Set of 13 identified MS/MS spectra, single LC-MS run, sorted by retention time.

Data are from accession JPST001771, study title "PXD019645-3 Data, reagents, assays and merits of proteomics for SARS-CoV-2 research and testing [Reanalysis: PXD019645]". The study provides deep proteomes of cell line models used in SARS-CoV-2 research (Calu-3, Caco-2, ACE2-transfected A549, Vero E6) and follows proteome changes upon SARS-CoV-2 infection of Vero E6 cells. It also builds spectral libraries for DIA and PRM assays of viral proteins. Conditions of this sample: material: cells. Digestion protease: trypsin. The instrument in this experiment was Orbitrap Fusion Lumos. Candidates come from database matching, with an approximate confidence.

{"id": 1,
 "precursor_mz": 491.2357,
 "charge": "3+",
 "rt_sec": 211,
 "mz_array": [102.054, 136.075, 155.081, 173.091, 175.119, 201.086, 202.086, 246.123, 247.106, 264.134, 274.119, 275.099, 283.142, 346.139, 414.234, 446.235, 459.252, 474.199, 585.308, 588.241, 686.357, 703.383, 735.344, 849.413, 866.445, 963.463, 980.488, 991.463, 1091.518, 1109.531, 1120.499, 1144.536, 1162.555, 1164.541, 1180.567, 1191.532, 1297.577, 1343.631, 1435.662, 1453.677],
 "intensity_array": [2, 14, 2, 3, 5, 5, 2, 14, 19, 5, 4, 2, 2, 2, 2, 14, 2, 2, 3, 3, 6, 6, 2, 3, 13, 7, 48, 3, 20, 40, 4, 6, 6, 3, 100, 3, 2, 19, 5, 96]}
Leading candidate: QYAENYTRPSSR, 0.99
Modifications: none | Error: +0.1 ppm | Share of listed intensity explained: 67% | Backbone bonds with an ion: 8 of 11 | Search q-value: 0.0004
Ion assignments: Imm-E 102.054, Imm-Y 136.075, AE-28 internal 173.091, y1 175.119, AE internal 201.086, a2 264.134, b2-18 274.119, b2-17 275.099, b3-17 346.139, y4 446.235, b4-18 474.199, y5-17 585.308, b5-18 588.241, y6-17 686.357, y6 703.383, y7-17 849.413, y7 866.445, y8-17 963.463, y8 980.488, y9-18 1091.518, y9 1109.531, y10-18 1162.555, y10 1180.567, b11 1297.577, y11 1343.631

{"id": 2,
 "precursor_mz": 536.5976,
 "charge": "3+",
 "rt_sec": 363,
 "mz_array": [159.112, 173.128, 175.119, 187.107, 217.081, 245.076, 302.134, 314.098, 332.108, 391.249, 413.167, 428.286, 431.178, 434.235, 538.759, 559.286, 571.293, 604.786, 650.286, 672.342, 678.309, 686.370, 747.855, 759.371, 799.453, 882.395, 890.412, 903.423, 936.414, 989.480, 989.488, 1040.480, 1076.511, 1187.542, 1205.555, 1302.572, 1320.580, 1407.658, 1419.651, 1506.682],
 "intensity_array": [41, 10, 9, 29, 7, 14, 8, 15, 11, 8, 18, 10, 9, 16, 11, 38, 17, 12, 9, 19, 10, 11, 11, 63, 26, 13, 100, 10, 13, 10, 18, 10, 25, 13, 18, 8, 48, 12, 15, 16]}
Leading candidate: LSGAAPAHSAADPWEK, 0.90
Modifications: none | Error: -1.9 ppm | Share of listed intensity explained: 14% | Backbone bonds with an ion: 6 of 15 | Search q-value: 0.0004
Ion assignments: a2 173.128, y4 559.286, y11(2+) 604.786, y15(2+) 747.855, y8 903.423, y9 1040.480, y14 1407.658

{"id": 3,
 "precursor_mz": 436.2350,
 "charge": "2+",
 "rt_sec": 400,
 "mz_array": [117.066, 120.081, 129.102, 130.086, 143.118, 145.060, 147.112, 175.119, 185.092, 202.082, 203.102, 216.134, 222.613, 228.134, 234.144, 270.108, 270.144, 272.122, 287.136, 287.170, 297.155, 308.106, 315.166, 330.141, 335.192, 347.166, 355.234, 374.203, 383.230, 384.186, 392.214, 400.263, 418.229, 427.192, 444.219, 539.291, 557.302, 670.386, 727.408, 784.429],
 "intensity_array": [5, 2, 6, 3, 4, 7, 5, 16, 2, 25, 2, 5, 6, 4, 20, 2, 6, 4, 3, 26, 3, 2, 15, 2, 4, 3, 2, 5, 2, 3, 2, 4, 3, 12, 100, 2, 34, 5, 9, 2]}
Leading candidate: SGGLLPGDR, 0.99
Modifications: none | Error: -0.6 ppm | Share of listed intensity explained: 75% | Backbone bonds with an ion: 7 of 8 | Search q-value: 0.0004
Ion assignments: a2 117.066, b2 145.060, y1 175.119, b3 202.082, y4(2+) 222.613, GGL internal 228.134, PGD internal 270.108, a4 287.170, b4-18 297.155, b4 315.166, y3-17 330.141, y3 347.166, y4-17 427.192, y4 444.219, y5-18 539.291, y5 557.302, y6 670.386, y7 727.408, y8 784.429

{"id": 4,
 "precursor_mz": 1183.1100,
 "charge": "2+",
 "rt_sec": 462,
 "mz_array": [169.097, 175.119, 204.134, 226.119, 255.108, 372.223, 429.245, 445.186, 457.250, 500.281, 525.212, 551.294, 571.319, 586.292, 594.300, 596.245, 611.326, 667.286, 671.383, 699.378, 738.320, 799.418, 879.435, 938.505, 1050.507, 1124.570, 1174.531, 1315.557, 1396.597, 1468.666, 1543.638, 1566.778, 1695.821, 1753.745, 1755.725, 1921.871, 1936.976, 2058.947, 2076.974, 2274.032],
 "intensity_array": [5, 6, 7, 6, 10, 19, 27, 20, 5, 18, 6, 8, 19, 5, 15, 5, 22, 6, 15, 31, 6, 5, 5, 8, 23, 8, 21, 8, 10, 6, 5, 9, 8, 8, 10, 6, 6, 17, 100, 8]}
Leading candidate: RVENSIPAAGETQNVEVAAGPAGK, 0.90
Modifications: none | Error: +0.9 ppm | Share of listed intensity explained: 36% | Backbone bonds with an ion: 11 of 23 | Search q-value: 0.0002
Ion assignments: y2 204.134, AGP internal 226.119, y4 372.223, y5 429.245, y6 500.281, y7 571.319, b5 586.292, a6 671.383, b6 699.378, y9 799.418, b9 938.505, b11 1124.570, b15 1566.778, b16 1695.821, b19 1936.976

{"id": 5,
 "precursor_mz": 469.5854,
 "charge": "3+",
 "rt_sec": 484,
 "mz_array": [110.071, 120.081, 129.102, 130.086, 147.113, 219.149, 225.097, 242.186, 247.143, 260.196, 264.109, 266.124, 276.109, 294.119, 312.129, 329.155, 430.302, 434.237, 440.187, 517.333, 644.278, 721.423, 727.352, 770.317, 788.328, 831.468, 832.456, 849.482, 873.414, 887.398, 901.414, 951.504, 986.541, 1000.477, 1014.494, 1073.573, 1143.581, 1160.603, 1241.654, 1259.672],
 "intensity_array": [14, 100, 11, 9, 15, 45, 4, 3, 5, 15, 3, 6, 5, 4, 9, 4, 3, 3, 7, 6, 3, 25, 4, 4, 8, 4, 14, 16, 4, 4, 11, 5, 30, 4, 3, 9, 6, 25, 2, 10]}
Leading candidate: FVSSHQGFSGILK, 0.99
Modifications: none | Error: -0.7 ppm | Share of listed intensity explained: 86% | Backbone bonds with an ion: 10 of 12 | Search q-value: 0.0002
Ion assignments: Imm-H 110.071, Imm-F 120.081, y1-18 129.102, y1-17 130.086, y1 147.113, a2 219.149, SH internal 225.097, y2-18 242.186, b2 247.143, y2 260.196, HQ internal 266.124, SSH-18 internal 294.119, SSH internal 312.129, y4 430.302, SSHQ internal 440.187, y5 517.333, y7 721.423, y8-18 831.468, y8-17 832.456, y8 849.482, y9 986.541, y10 1073.573, y11-17 1143.581, y11 1160.603, y12-18 1241.654, y12 1259.672

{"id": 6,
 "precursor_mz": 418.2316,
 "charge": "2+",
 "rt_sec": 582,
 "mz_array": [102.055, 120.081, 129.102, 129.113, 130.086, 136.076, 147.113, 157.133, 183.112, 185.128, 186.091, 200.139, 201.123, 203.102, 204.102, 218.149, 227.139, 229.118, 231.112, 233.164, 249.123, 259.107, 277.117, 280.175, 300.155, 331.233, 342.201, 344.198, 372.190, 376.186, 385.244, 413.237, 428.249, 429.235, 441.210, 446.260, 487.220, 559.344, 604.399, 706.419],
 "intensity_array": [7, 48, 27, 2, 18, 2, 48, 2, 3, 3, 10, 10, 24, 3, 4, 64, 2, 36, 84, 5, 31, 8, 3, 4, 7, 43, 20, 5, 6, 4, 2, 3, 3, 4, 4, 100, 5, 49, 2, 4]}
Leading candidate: EFIDLAK, 0.99
Modifications: none | Error: -0.1 ppm | Share of listed intensity explained: 82% | Backbone bonds with an ion: 6 of 6 | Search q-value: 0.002
Ion assignments: a1 102.055, Imm-F 120.081, y1-18 129.102, y1-17 130.086, y1 147.113, LA-28 internal 157.133, LA internal 185.128, y2-18 200.139, y2-17 201.123, y2 218.149, ID internal 229.118, a2 249.123, b2-18 259.107, b2 277.117, y5(2+) 280.175, DLA internal 300.155, y3 331.233, IDL internal 342.201, b3-18 372.190, FID internal 376.186, IDLA internal 413.237, y4-18 428.249, y4-17 429.235, y4 446.260, b4-18 487.220, y5 559.344, y6 706.419

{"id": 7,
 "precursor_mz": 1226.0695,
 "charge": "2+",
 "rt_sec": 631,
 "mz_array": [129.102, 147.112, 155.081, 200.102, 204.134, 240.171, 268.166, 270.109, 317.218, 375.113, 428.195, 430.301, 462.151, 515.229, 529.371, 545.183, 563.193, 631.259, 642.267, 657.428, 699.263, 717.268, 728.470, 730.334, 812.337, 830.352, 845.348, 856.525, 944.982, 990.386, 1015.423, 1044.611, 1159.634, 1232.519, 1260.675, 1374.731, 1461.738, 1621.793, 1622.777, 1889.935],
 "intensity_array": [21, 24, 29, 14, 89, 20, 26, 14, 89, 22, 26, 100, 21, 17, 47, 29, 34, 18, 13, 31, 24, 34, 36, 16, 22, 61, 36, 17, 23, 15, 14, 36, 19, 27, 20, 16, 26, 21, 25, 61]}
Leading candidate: TSGSDDPGIC[+57.0215]SNTDSTQAQVLLGK, 0.99
Modifications: carbamidomethylation on C10 | Error: +0.5 ppm | Share of listed intensity explained: 80% | Backbone bonds with an ion: 16 of 23 | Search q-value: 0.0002
Ion assignments: y1-18 129.102, y1 147.112, PG internal 155.081, QA internal 200.102, y2 204.134, PGI internal 268.166, DPG internal 270.109, y3 317.218, GSDD internal 375.113, PGIC[+57.0215] internal 428.195, y4 430.301, PGIC[+57.0215]S internal 515.229, y5 529.371, b6-18 545.183, b6 563.193, y6 657.428, b8-18 699.263, b8 717.268, y7 728.470, b9-18 812.337, b9 830.352, y8 856.525, y18(2+) 944.982, b10 990.386, y10 1044.611, y11 1159.634, y12 1260.675, y13 1374.731, y14 1461.738, y15 1621.793

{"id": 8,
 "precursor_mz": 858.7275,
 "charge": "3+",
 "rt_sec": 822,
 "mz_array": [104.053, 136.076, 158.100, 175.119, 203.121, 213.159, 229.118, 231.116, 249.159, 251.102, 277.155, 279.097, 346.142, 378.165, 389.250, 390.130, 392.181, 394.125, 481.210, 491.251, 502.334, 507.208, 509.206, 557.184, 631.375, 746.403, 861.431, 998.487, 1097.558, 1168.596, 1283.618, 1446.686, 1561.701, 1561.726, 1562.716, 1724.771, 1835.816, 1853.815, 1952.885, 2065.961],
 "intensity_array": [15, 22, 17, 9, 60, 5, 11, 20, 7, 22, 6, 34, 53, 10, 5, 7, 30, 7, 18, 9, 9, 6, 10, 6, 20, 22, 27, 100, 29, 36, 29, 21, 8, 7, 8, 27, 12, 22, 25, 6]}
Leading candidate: MVDYIVEYDYDAVHDDELTIR, 0.99
Modifications: none | Error: -1.0 ppm | Share of listed intensity explained: 96% | Backbone bonds with an ion: 18 of 20 | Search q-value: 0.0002
Ion assignments: Imm-M 104.053, Imm-Y 136.076, y1 175.119, a2 203.121, IV internal 213.159, VE internal 229.118, b2 231.116, YI-28 internal 249.159, DY-28 internal 251.102, YI internal 277.155, DY internal 279.097, b3 346.142, VDY internal 378.165, y3 389.250, DYI internal 392.181, DYD internal 394.125, a4 481.210, VDYI internal 491.251, y4 502.334, VEYD internal 507.208, b4 509.206, YDYD internal 557.184, y5 631.375, y6 746.403, y7 861.431, y8 998.487, y9 1097.558, y10 1168.596, y11 1283.618, y12 1446.686, y13 1561.701, y13 isotope 1562.716, y14 1724.771, y15-18 1835.816, y15 1853.815, y16 1952.885, y17 2065.961

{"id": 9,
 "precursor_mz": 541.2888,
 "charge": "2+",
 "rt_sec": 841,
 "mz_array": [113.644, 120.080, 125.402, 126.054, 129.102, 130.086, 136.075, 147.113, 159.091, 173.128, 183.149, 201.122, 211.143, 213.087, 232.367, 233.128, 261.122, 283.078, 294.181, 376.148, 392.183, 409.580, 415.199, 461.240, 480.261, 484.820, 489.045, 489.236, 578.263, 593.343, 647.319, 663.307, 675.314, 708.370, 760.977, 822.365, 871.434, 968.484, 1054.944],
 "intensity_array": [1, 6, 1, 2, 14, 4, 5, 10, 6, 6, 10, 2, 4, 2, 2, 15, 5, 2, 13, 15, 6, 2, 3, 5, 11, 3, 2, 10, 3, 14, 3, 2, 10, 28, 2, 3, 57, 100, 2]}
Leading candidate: LPYDLWFK, 0.99
Modifications: none | Error: -1.3 ppm | Share of listed intensity explained: 90% | Backbone bonds with an ion: 7 of 7 | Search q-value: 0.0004
Ion assignments: Imm-F 120.080, y1-18 129.102, y1-17 130.086, Imm-Y 136.075, y1 147.113, Imm-W 159.091, a2 183.149, b2 211.143, PY-28 internal 233.128, PY internal 261.122, y2 294.181, PYD internal 376.148, YDL internal 392.183, DLW internal 415.199, a4 461.240, y3 480.261, b4 489.236, YDLW internal 578.263, y4 593.343, PYDLW internal 675.314, y5 708.370, y6 871.434, y7 968.484

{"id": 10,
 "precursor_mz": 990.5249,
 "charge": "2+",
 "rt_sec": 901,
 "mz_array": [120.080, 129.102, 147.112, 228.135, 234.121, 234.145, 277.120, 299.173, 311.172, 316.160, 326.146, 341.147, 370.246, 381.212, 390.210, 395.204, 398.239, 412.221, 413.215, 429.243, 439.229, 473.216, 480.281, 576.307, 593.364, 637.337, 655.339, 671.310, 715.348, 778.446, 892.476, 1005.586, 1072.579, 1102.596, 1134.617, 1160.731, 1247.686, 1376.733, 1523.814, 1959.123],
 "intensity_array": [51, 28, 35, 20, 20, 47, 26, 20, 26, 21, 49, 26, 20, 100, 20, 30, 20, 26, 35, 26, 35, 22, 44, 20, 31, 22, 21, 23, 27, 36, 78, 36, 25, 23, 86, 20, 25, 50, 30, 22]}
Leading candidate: LGGTGAFEIEINGQLVFSK, 0.99
Modifications: none | Error: -0.6 ppm | Share of listed intensity explained: 67% | Backbone bonds with an ion: 13 of 18 | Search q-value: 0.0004
Ion assignments: Imm-F 120.080, y1-18 129.102, y1 147.112, b3 228.135, y2 234.145, FE internal 277.120, GQL internal 299.173, b4-18 311.172, y3 381.212, GQLV internal 398.239, INGQ internal 413.215, b6-18 439.229, y4 480.281, y5 593.364, b8-18 715.348, y7 778.446, y8 892.476, y9 1005.586, y10 1134.617, y11 1247.686, y12 1376.733, y13 1523.814

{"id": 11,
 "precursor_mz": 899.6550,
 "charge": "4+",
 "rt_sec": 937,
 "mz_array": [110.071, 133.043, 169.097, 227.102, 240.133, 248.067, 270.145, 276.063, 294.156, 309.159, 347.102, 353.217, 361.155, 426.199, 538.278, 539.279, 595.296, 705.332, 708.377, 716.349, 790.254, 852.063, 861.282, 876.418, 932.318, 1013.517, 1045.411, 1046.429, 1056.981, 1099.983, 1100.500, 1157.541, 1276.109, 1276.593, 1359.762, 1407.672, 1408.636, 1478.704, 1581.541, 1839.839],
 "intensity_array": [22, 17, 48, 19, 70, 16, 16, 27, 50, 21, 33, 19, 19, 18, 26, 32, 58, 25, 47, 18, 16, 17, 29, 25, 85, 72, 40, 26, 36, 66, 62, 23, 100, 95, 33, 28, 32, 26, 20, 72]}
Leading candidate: C[+57.0215]DAC[+57.0215]PEGAALPAALSC[+57.0215]LSC[+57.0215]LASFC[+57.0215]PAHLGPHER, 0.90
Modifications: carbamidomethylation on C1, carbamidomethylation on C4, carbamidomethylation on C16, carbamidomethylation on C19 and carbamidomethylation on C24 | Error: -0.7 ppm | Share of listed intensity explained: 62% | Backbone bonds with an ion: 14 of 32 | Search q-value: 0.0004
Ion assignments: Imm-H 110.071, a1 133.043, PA internal 169.097, PE internal 227.102, PAA internal 240.133, a2 248.067, b2 276.063, b3 347.102, AALP internal 353.217, LSC[+57.0215] internal 361.155, PEGAA internal 426.199, y4 538.278, y5 595.296, y6 708.377, b7 790.254, b8 861.282, y15(2+) 876.418, b9 932.318, y9 1013.517, b10 1045.411, y19(2+) 1099.983, y23(2+) 1276.109, y12 1407.672, y13 1478.704

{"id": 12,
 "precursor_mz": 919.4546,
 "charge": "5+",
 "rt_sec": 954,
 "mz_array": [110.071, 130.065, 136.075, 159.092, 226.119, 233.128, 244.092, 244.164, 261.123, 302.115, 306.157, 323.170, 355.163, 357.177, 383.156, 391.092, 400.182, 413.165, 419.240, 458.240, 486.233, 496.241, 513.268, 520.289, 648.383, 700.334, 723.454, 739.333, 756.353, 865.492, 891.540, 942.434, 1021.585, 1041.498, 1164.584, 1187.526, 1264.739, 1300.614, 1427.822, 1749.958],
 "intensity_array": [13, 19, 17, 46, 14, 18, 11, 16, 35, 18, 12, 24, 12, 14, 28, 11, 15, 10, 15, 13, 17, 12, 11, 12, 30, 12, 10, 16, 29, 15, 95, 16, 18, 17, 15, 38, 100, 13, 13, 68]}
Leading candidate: QDGVLQDWVIDDC[+57.0215]IGNWWRPNFEPPQYPYIPAHITKPK, 0.90
Modifications: carbamidomethylation on C13 | Error: -0.2 ppm | Share of listed intensity explained: 82% | Backbone bonds with an ion: 12 of 37 | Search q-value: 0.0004
Ion assignments: Imm-H 110.071, Imm-Y 136.075, Imm-W 159.092, PQ internal 226.119, YP-28 internal 233.128, b2 244.092, y2 244.164, YP internal 261.123, DW internal 302.115, PAH internal 306.157, PPQ internal 323.170, LQD internal 357.177, b4-17 383.156, DDC[+57.0215] internal 391.092, b4 400.182, IPAH internal 419.240, PPQY internal 486.233, b5-17 496.241, b5 513.268, PAHIT internal 520.289, PAHITK internal 648.383, y6 723.454, b7-17 739.333, b7 756.353, y8 891.540, b8 942.434, b9 1041.498, y11 1264.739, y12 1427.822, y15 1749.958

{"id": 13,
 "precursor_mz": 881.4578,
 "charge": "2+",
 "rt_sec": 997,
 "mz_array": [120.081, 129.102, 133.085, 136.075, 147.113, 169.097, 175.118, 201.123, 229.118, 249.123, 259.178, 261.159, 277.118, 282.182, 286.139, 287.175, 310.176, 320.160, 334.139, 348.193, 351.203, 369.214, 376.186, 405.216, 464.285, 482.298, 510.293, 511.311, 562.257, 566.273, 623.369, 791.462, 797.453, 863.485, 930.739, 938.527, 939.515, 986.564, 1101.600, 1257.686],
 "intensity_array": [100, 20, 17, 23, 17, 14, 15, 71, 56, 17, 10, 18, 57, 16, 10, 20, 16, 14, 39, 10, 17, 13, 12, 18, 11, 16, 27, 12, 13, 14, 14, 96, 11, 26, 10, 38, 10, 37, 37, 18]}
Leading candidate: DIFEGVYFPAISLYK, 0.99
Modifications: none | Error: -0.8 ppm | Share of listed intensity explained: 77% | Backbone bonds with an ion: 11 of 14 | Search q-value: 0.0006
Ion assignments: Imm-F 120.081, y1-18 129.102, Imm-Y 136.075, y1 147.113, PA internal 169.097, a2 201.123, b2 229.118, FE-28 internal 249.123, IF internal 261.159, FE internal 277.118, PAI internal 282.182, EGV internal 286.139, y2 310.176, GVY internal 320.160, FEG internal 334.139, a3 348.193, PAIS internal 369.214, b3 376.186, PAISL internal 482.298, y4 510.293, b5 562.257, y5 623.369, y7 791.462, y8 938.527, y9 1101.600, y11 1257.686